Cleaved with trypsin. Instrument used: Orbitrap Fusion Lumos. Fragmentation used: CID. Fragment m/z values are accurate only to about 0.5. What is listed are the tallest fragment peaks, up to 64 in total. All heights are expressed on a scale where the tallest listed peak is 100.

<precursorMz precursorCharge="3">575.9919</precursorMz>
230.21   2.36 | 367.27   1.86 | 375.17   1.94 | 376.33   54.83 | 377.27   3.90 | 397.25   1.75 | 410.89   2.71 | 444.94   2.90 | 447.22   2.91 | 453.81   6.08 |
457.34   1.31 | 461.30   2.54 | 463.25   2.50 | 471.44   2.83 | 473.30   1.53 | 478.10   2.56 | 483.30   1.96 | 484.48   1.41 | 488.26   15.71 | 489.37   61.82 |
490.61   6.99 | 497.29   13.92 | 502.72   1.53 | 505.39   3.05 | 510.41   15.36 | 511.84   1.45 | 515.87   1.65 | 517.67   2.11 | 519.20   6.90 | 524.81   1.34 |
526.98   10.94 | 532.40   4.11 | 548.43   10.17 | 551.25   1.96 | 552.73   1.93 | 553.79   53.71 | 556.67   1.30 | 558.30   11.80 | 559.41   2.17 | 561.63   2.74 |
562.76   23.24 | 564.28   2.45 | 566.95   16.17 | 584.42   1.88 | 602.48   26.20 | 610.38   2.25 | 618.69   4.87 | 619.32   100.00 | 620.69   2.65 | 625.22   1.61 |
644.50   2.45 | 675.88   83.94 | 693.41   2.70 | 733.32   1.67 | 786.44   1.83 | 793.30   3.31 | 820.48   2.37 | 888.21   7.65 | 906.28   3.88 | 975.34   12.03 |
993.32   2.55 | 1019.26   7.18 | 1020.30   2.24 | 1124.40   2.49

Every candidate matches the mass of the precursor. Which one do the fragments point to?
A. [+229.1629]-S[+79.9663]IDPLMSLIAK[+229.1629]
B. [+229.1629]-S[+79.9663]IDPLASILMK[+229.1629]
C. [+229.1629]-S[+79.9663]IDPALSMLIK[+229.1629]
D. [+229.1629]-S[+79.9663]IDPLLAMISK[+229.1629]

[+229.1629]-S[+79.9663]IDPALSMLIK[+229.1629], candidate C. b and y ion matches: 7 for A, 13 for B, 16 for C and 8 for D.

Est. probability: 0.99
Peak assignments: 376.33 = y1; 489.37 = y2; 602.48 = y3; 820.48 = y5; 410.89 = y5^2+; 510.41 = b2; 793.30 = b5; 906.28 = b6; 453.81 = b6^2+; 993.32 = b7; 497.29 = b7^2+; 1124.40 = b8; 562.76 = b8^2+; 619.32 = b9^2+; 675.88 = b10^2+; 471.44 = y2-H2O; 444.94 = b6-H2O^2+; 488.26 = b7-H2O^2+; 553.79 = b8-H2O^2+; 610.38 = b9-H2O^2+; 377.27 = y1 13C